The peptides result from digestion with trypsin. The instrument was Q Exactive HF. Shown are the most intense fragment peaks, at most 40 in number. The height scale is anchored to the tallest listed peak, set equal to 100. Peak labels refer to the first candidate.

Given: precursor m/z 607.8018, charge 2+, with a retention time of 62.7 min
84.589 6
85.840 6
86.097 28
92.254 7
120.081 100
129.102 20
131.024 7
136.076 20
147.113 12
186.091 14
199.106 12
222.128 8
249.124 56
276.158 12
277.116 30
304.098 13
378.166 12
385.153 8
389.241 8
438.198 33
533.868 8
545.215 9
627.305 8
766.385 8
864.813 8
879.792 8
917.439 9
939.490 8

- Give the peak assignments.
  y1 +K: 147.113
y2 +E: 276.158
y3 +L: 389.241
y6 +TEF: 766.385
b2 +FE: 277.116
b3 +T: 378.166
y1-H2O: 129.102
a2: 249.124
imm. L/I: 86.097
imm. F: 120.081

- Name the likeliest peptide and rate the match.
  FETATEFLEK [very high]

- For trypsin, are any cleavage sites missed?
  No missed sites.

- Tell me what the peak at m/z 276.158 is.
  m/z 276.158 represents y2, namely the last 2 residues (EK), charge 1+.